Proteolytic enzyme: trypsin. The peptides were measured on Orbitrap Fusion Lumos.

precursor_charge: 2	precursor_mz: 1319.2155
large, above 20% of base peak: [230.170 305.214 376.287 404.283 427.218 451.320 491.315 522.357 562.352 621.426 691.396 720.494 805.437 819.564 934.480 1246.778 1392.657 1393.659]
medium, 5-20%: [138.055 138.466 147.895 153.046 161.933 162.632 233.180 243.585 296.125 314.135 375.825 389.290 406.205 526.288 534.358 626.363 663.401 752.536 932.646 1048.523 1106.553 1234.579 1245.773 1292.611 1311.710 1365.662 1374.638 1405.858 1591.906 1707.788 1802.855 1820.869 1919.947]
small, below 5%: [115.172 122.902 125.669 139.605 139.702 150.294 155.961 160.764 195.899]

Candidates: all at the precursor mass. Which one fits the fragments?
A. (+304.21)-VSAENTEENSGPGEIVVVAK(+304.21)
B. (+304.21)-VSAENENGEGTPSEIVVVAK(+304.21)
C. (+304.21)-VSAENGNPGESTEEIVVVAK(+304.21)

B, that is, (+304.21)-VSAENENGEGTPSEIVVVAK(+304.21). Matched ions (b and y): 12 for A, 16 for B and 11 for C.

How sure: firm
Peaks accounted for: 296.125 is int(PSE-H2O), 305.214 is whole tag, 314.135 is int(PSE), 376.287 is a(1), 404.283 is b(1), 427.218 is int(PSEI), 451.320 is y(1), 491.315 is b(2), 522.357 is y(2), 526.288 is int(PSEIV), 534.358 is a(3), 562.352 is b(3), 621.426 is y(3), 663.401 is a(4), 691.396 is b(4), 720.494 is y(4), 805.437 is b(5), 819.564 is y(5), 932.646 is y(6), 934.480 is b(6), 1048.523 is b(7), 1234.579 is b(9), 1245.773 is y(9), 1374.638 is b(11)-H2O, 1392.657 is b(11)